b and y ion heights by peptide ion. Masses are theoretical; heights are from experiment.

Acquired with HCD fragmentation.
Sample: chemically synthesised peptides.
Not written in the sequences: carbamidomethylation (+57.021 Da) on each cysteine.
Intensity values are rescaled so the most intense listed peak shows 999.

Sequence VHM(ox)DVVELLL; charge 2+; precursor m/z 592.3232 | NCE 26
132.102 60 y1
237.135 6 b2
245.186 248 y2
299.636 6 b5^2+
349.171 23 b6^2+
358.270 17 y3
384.170 8 b3
413.692 211 b7^2+
470.234 326 b8^2+
487.313 7 y4
499.197 18 b4
526.776 38 b9^2+
598.265 88 b5
697.334 119 b6
826.376 744 b7
939.460 999 b8
1052.544 111 b9

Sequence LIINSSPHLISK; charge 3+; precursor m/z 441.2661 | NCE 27
147.113 85 y1
227.175 974 b2
234.145 324 y2
299.190 36 y5^2+
340.259 24 b3
347.229 139 y3
347.716 180 y6^2+
391.232 83 y7^2+
431.743 11 b8^2+
434.748 208 y8^2+
454.302 5 b4
460.313 110 y4
491.769 693 y9^2+
541.334 4 b5
548.311 999 y10^2+
597.372 68 y5
604.854 95 y11^2+
694.425 480 y6
781.457 175 y7
862.478 57 b8
868.489 470 y8
975.562 11 b9
982.532 348 y9
1095.616 9 y10

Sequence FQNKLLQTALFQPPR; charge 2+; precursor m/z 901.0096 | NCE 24
175.119 67 y1
276.134 208 b2
369.224 999 y3
390.177 106 b3
497.283 215 y4
518.272 229 b4
631.356 335 b5
644.352 233 y5
706.425 94 y12^2+
744.440 357 b6
757.436 176 y6
763.446 368 y13^2+
827.475 36 y14^2+
828.473 212 y7
872.499 178 b7
929.520 392 y8
973.547 86 b8
1044.584 91 b9
1057.579 577 y9
1157.668 123 b10
1170.663 622 y10
1283.747 371 y11
1304.736 138 b11
1411.842 62 y12
1432.795 360 b12
1525.885 86 y13

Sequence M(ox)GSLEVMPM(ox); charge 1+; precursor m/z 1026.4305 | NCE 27
166.053 98 y1
205.064 76 b2
263.106 999 y2
292.096 95 b3
394.146 551 y3
405.180 48 b4
493.215 43 y4
534.223 360 b5
633.291 548 b6
764.332 529 b7

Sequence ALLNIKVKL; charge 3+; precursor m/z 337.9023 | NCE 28
132.102 639 y1
185.128 213 b2
260.197 396 y2
357.747 283 y6^2+
359.265 225 y3
414.289 789 y7^2+
487.360 461 y4
600.444 586 y5
714.487 999 y6
827.571 171 y7

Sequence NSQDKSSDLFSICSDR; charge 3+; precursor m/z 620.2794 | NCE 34
175.119 367 y1
202.082 78 b2
269.108 54 y4^2+
290.146 37 y2
325.650 55 y5^2+
330.141 22 b3
377.178 154 y3
431.680 50 b8^2+
445.168 56 b4
537.209 881 y4
573.263 27 b5
650.293 397 y5
660.295 28 b6
737.325 999 y6
747.327 20 b7
765.349 46 y13^2+
862.354 349 b8
884.393 296 y7
975.438 151 b9
997.477 25 y8
1286.568 28 y11

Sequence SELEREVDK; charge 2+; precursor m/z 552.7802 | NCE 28
147.113 639 y1
217.082 509 b2
262.140 517 y2
330.166 93 b3
361.208 160 y3
372.680 27 b6^2+
388.201 7 y6^2+
444.743 597 y7^2+
459.209 34 b4
479.727 41 b8^2+
490.251 42 y4
509.264 163 y8^2+
615.310 57 b5
646.352 185 y5
744.352 264 b6
775.394 217 y6
843.421 556 b7
888.479 422 y7
958.448 999 b8
1017.521 8 y8

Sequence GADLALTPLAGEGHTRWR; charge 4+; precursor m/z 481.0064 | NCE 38
129.066 211 b2
175.119 322 y1
244.093 253 b3
357.177 113 b4
361.198 88 y2
378.207 29 y5^2+
406.717 304 y6^2+
427.227 113 y11^3+
428.214 158 b5
471.239 59 y7^2+
499.749 314 y8^2+
535.268 999 y9^2+
541.298 49 b6
591.810 635 y10^2+
618.347 46 y4
640.336 780 y11^2+
642.346 38 b7
690.860 182 y12^2+
739.398 30 b8
747.402 95 y13^2+
782.921 95 y14^2+
812.427 42 y6
998.492 25 y8
1069.529 34 y9

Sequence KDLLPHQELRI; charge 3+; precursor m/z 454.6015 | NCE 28
132.102 18 y1
244.129 43 b2
284.179 4 b5^2+
288.203 48 y2
329.698 24 y5^2+
352.708 101 b6^2+
357.213 30 b3
398.227 160 y6^2+
401.287 116 y3
416.737 56 b7^2+
446.754 999 y7^2+
470.297 91 b4
481.259 27 b8^2+
503.296 140 y8^2+
530.330 171 y4
537.801 5 b9^2+
559.838 118 y9^2+
567.350 77 b5
617.351 421 y10^2+
658.388 347 y5
704.409 39 b6
795.447 66 y6
892.500 222 y7
1005.584 10 y8

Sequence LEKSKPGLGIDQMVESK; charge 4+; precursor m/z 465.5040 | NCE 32
147.113 530 y1
231.632 87 y4^2+
234.145 873 y2
243.134 316 b2
297.152 52 y5^2+
363.187 393 y3
371.229 68 b3
455.771 99 b9^2+
458.261 70 b4
462.256 999 y4
512.313 119 b10^2+
569.827 667 b11^2+
582.642 97 y16^3+
586.356 72 b5
593.296 404 y5
633.856 277 b12^2+
699.376 32 b13^2+
701.374 37 y13^2+
910.536 113 b9
1138.647 44 b11

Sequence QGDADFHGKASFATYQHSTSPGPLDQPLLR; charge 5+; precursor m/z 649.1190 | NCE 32
175.119 150 y1
186.087 21 b2
249.674 173 y4^2+
288.203 79 y2
301.114 20 b3
343.158 9 b10^3+
371.216 6 y6^2+
372.151 8 b4
401.287 98 y3
476.285 107 y8^2+
487.178 17 b5
498.340 999 y4
514.233 7 b10^2+
553.322 24 y10^2+
557.749 9 b11^2+
621.280 13 b17^3+
626.398 266 y5
631.283 21 b12^2+
650.291 24 b18^3+
666.802 9 b13^2+
683.973 9 b19^3+
712.984 31 b20^3+
717.326 8 b14^2+
741.425 395 y6
764.342 67 b22^3+
854.509 86 y7
951.562 13 y8
1068.972 16 b20^2+
1146.009 11 b22^2+

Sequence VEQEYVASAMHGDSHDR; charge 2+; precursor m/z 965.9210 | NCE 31
175.119 219 y1
229.118 175 b2
290.146 48 y2
357.177 275 b3
427.205 51 y3
477.696 16 y8^2+
486.219 306 b4
514.237 504 y4
556.731 39 y10^2+
592.249 91 y11^2+
629.264 43 y5
641.783 80 y12^2+
649.283 193 b5
686.285 373 y6
723.315 124 y13^2+
748.351 74 b6
787.836 50 y14^2+
819.388 41 b7
823.344 418 y7
851.866 99 y15^2+
906.420 15 b8
916.387 65 y16^2+
954.385 357 y8
977.457 17 b9
1025.422 274 y9
1112.454 643 y10
1183.491 999 y11
1245.557 31 b11
1282.559 486 y12
1302.578 11 b12
1417.605 47 b13
1445.623 248 y13
1574.665 111 y14
1702.724 31 y15
1756.723 18 b16

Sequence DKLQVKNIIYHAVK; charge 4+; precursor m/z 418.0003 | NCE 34
147.113 999 y1
159.113 6 y3^2+
227.642 524 y4^2+
244.129 339 b2
246.181 327 y2
309.174 313 y5^2+
317.218 814 y3
356.721 29 b6^2+
357.213 271 b3
362.554 66 y9^3+
365.716 174 y6^2+
395.577 26 y10^3+
413.743 498 b7^2+
422.258 138 y7^2+
438.263 58 y11^3+
451.594 170 b11^3+
454.277 607 y4
470.285 295 b8^2+
475.273 49 b12^3+
475.957 195 y12^3+
479.279 123 y8^2+
485.272 233 b4
508.296 11 b13^3+
518.656 17 y13^3+
526.827 48 b9^2+
543.327 120 y9^2+
584.340 257 b5
592.861 79 y10^2+
608.358 72 b10^2+
617.341 676 y5
656.890 26 y11^2+
676.888 31 b11^2+
712.435 89 b6
713.432 47 y12^2+
730.425 334 y6
826.478 51 b7
843.509 62 y7
939.562 71 b8
957.552 88 y8
1052.646 20 b9
1085.647 12 y9

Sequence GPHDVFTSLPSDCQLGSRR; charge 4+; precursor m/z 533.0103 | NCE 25
155.081 25 b2
175.119 10 y1
327.156 5 b6^2+
377.680 6 b7^2+
392.524 274 y10^3+
421.196 26 b8^2+
430.219 25 y11^3+
438.727 35 y7^2+
477.738 21 b9^2+
496.241 21 y8^2+
506.236 16 b5
539.757 49 y9^2+
588.283 999 y10^2+
644.825 38 y11^2+
653.304 19 b6
688.341 72 y12^2+
738.865 17 y13^2+
841.384 69 b8
954.468 27 b9